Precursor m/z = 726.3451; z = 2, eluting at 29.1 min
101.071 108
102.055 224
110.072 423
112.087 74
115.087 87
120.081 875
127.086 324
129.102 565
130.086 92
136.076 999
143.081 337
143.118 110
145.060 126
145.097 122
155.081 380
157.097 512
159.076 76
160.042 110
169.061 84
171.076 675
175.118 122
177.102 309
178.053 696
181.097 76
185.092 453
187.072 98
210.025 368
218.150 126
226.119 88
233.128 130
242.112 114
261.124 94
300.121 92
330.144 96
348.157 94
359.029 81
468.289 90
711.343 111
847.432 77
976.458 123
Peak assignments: 218.150 -> y2 | 468.289 -> y4 | 847.432 -> y7 | 976.458 -> y8 | 185.092 -> b2 | 348.157 -> b3 | 129.102 -> y1-H2O | 130.086 -> y1-NH3 | 330.144 -> b3-H2O | 157.097 -> a2 | 101.071 -> Q immonium | 102.055 -> E immonium | 110.072 -> H immonium | 136.076 -> Y immonium
Top hit: SPYQEYTDHLAK (0.99)
Error: +1.9 ppm
Cleavages seen: 6 of 11
Neutral mass: 1450.676 Da
Order not shown by the fragments: S1-P2, Y6-D8, H9-L10, A11-K12

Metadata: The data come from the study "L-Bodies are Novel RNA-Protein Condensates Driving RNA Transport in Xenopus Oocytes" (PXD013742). Sample organism: Xenopus laevis. Sample conditions: material: oocyte lysate, cross-linked, size-exclusion void-volume fractions; time: stage II oocyte; treatment: control IgG immunoprecipitation. enzyme=trypsin. Instrument used: Q Exactive.